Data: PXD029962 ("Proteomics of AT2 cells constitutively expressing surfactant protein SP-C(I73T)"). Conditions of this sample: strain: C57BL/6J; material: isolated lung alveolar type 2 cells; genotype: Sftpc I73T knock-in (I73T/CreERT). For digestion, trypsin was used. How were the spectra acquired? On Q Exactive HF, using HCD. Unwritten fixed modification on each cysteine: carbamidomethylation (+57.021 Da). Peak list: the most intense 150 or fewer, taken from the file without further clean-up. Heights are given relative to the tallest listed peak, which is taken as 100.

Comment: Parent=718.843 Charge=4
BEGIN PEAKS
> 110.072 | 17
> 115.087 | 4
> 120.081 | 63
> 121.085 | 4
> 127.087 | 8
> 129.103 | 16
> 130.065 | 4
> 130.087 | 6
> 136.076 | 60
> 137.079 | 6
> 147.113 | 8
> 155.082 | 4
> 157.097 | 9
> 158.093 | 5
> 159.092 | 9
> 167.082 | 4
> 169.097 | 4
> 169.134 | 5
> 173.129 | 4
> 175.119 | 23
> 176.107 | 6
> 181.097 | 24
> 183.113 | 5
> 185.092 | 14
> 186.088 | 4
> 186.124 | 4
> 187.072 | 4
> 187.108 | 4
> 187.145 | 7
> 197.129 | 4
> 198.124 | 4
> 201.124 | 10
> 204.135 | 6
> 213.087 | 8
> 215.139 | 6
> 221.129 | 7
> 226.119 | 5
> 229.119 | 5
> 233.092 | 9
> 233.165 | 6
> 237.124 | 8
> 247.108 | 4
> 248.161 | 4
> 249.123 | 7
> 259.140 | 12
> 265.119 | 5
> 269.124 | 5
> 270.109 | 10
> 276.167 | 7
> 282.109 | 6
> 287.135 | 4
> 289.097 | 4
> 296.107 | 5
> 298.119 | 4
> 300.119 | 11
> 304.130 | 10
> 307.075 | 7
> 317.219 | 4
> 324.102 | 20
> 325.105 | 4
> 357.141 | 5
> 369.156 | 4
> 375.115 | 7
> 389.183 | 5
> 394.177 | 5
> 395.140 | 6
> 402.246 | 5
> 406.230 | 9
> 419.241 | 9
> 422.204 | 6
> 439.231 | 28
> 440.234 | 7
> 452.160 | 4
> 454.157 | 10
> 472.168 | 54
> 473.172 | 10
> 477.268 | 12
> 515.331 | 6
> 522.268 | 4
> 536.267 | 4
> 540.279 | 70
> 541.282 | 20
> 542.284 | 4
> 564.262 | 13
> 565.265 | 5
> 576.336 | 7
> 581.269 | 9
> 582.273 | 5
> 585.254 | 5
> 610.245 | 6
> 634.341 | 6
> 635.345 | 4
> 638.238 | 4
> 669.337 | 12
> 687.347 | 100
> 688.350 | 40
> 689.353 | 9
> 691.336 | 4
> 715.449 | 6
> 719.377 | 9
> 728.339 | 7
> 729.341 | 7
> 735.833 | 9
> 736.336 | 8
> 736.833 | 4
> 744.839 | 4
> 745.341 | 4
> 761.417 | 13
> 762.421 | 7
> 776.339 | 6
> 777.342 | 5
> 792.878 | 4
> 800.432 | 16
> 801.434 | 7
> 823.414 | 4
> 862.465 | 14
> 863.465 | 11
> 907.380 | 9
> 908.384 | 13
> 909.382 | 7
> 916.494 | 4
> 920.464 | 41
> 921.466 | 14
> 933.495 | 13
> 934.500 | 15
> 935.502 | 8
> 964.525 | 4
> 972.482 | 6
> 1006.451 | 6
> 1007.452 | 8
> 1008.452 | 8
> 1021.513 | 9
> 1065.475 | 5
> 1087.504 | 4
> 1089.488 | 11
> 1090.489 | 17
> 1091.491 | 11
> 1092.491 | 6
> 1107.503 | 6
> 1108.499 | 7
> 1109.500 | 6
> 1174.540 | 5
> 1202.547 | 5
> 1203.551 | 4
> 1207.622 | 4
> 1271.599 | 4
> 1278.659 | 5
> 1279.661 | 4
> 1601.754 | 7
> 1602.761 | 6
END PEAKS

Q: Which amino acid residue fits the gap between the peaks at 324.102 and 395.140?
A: The gap equals 71.038 and corresponds to alanine (A), which has a residue mass of 71.037.

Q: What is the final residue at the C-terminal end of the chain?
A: The residue is arginine (R).

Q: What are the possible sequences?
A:
1. YCAGWADKIHGQTIPSDGDIFTYTR - very strong, 99%

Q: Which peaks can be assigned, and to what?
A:
687.347: y5+
540.279: y4+
120.081: immonium F
136.076: immonium Y
472.168: internal PSDGD
688.350: y5+ iso1
439.231: y3+
175.119: y1+
541.282: y4+ iso1
324.102: b2+
110.072: immonium H
800.432: y6+
185.092: internal PS
669.337: y5-H2O+
259.140: y2-NH3+
300.119: internal PSD
473.172: internal PSDGD iso1
201.124: internal DI-CO
159.092: immonium W
157.097: internal PS-CO
735.833: b13-H2O++
689.353: y5+ iso2
237.124: internal TY-CO
736.336: b13-H2O++ iso1
221.129: internal FT-CO
187.145: internal TI-CO
276.167: y2+
1601.754: b14+
729.341: b20+++
440.234: y3+ iso1
801.434: y6+ iso1
249.123: internal FT
375.115: internal SDGD
1602.761: b14+ iso1
422.204: y3-NH3+
282.109: internal PSD-H2O
137.079: immonium Y iso1
215.139: internal TI
395.140: b3+
972.482: y8+
610.245: a5+
1065.475: b9+
357.141: internal PSDG
265.119: internal TY
1174.540: y10+
269.124: internal GQT-H2O
229.119: internal DI
1202.547: b10+
585.254: internal PSDGDI
296.107: a2+
158.093: y1-NH3+
287.135: internal GQT
522.268: y4-H2O+
638.238: b5+
289.097: internal CAG
1203.551: b10+ iso1
1087.504: y9+
745.341: b13++ iso1
1271.599: y11+
542.284: y4+ iso2
247.108: internal TY-H2O
452.160: b4+
187.072: internal AD
167.082: internal PS-H2O
744.839: b13++
121.085: immonium F iso1
736.833: b13-H2O++ iso2
186.088: internal GQ
197.129: internal TI-H2O
325.105: b2+ iso1

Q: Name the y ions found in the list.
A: y1, y2, y3, y4, y5, y6, y8, y9, y10 and y11.

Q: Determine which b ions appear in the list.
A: b2, b3, b4, b5, b9, b10, b13, b14 and b20.

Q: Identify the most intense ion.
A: m/z 687.347 corresponds to y5+, i.e. the last 5 residues (FTYTR), charge 1+.